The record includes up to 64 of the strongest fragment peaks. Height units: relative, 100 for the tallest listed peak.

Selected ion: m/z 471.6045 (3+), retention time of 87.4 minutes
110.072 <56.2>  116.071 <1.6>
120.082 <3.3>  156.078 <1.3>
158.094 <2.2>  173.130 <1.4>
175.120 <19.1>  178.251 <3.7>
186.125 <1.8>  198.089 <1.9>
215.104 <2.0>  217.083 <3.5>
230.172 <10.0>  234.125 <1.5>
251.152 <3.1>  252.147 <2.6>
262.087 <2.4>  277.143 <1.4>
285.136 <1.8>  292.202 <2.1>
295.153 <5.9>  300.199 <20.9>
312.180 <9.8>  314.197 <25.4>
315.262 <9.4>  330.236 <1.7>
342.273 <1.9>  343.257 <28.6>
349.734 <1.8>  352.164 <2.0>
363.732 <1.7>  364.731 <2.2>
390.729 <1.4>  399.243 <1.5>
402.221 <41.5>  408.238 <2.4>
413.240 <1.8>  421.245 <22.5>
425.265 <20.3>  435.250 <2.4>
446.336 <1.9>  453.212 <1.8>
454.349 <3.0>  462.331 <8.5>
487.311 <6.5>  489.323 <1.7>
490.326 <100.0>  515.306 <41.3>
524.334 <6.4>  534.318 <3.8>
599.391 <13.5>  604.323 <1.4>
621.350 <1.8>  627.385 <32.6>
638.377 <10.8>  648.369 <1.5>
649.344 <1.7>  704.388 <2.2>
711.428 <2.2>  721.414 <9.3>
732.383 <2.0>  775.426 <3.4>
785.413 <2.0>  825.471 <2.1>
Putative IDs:
1) (tmt)-GDLLM(ox)NVLHR - firm, 99%
Explained intensity: 43%; Backbone bonds with an ion: 8 of 9; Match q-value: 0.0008; Organism: Desulfitobacterium hafniense; Measured neutral mass: 1411.792 Da; Cleavage: one end was not made by the enzyme
Interpreted peaks: 110.072 immonium H, 158.094 y1-NH3, 175.120 y1, 230.172 tag ion, 295.153 y2-NH3, 312.180 y2, 402.221 b2, 408.238 y3-NH3, 425.265 y3, 487.311 a3, 515.306 b3, 524.334 y4, 621.350 y5-NH3, 638.377 y5, 711.428 b5-CH4SO, 721.414 y6-CH4SO, 775.426 b5, 785.413 y6, 825.471 b6-CH4SO

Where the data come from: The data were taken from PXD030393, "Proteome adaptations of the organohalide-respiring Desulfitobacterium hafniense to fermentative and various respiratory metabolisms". The sample is from Desulfitobacterium hafniense DCB-2. Desulfitobacterium hafniense strain DCB-2 was grown in six conditions (pyruvate fermentation and five respiratory combinations of electron donors: pyruvate, lactate, H2; and acceptors: fumarate, the organohalide 3-chloro-4-hydroxyphenylacetate) to identify proteins linked to each energy metabolism. Triplicate cultures (18 samples) were split over two TMT10plex sets with a pooled bridge channel, each set fractionated into 12 OFF-Gel fractions. Recorded for this sample: strain: DCB-2; material: cells; extract: OFF-Gel peptide fraction; fraction: 10. Digestion of the proteins employed trypsin. Fragmentation was carried out by HCD, with Orbitrap Fusion Lumos as the instrument.